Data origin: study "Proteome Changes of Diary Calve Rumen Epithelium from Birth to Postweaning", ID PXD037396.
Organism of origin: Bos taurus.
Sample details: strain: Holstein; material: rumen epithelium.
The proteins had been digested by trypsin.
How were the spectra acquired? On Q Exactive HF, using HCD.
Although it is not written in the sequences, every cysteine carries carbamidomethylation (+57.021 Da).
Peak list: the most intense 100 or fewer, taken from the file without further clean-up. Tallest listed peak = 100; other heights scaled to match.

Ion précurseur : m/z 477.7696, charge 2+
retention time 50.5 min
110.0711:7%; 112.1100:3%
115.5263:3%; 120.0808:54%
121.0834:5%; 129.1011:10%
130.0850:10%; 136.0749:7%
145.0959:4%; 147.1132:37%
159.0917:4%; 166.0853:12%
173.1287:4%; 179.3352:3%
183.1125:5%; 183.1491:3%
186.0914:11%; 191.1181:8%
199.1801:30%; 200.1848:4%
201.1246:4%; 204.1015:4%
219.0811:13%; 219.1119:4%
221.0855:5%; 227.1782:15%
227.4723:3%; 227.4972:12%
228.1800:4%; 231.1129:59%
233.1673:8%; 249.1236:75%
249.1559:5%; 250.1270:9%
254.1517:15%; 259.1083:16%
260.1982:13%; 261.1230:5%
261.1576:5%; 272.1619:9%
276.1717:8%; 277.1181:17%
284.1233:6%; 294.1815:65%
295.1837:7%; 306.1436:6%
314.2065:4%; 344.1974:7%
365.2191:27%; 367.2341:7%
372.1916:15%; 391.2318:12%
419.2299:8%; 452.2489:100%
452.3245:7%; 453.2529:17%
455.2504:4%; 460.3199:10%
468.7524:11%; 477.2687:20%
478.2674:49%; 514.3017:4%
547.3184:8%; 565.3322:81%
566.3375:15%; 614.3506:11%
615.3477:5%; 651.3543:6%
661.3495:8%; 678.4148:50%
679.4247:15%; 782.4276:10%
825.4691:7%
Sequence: EFLLSAFK
Conf.: 0.99
PTMs: none
Precursor error: +2.5 ppm
Share of listed intensity explained: 63%
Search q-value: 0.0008
Species: Bos taurus
Measured neutral mass: 953.525 Da
Residues the ladder does not order: none
Peaks accounted for:
y1 147.1132
y2 294.1815
y3 365.2191
y4 452.2489
y5 565.3322
y6 678.4148
y7 825.4691
b2 277.1181
b6 661.3495
y1-H2O 129.1011
y1-NH3 130.0850
y2-H2O 276.1717
y5-H2O 547.3184
b2-H2O 259.1083
b3-H2O 372.1916
a2 249.1236
int. LS-CO 173.1287
int. LS-H2O 183.1125
int. AF-CO 191.1181
int. LS 201.1246
int. AF 219.1119
int. LSA-H2O 254.1517
int. FL 261.1576
int. LSA 272.1619
int. SAF 306.1436
int. LLS 314.2065
int. LSAF 419.2299
immonium F 120.0808
immonium F M+1 121.0834
a2 M+1 250.1270
y2 M+1 295.1837
y4 M+1 453.2529
y5 M+1 566.3375